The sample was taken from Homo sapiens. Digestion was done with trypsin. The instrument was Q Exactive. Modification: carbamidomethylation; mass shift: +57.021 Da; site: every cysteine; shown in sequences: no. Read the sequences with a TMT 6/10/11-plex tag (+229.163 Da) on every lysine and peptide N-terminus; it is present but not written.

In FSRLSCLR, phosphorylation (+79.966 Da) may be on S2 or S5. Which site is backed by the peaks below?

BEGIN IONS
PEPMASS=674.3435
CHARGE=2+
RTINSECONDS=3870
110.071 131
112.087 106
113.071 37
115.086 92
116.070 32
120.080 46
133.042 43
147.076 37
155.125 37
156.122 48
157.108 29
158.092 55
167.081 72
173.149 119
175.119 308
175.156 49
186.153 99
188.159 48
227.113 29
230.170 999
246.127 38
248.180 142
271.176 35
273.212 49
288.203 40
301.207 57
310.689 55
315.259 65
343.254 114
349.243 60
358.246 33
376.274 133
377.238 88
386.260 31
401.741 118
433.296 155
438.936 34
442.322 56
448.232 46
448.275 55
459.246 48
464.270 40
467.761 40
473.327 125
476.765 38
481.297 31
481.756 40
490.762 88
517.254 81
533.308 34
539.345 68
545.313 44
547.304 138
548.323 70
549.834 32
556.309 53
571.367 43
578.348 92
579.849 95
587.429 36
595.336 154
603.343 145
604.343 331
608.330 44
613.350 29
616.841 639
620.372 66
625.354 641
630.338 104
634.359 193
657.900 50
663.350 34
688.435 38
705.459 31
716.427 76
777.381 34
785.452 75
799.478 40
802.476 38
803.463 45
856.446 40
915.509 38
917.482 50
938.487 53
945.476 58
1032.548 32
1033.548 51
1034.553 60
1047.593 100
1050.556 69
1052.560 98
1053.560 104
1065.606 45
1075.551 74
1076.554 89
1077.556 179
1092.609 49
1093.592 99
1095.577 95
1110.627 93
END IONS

Checked against b2 at 464.270 and b3 at 620.372: S5 fits, no fit for S2. The location is S5: FSRLS[+79.9663]CLR.

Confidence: near certain
Fragment ions:
  230.170 intact tag
  625.354 prec-H3PO4++
  175.119 y1
  603.343 b3-NH3
  401.741 b5-H3PO4++
  112.087 R-NH3 immonium
  630.338 y5-H3PO4
  377.238 b1
  517.254 y4-H3PO4
  716.427 b4-NH3
  620.372 b3
  349.243 a1
  158.092 y1-NH3
  448.232 y3
  120.080 F immonium
  133.042 C(cam) immonium
  481.756 b6-H3PO4++
  288.203 y2
  464.270 b2
  802.476 b5-H3PO4
  271.176 y2-NH3
  157.108 y1-H2O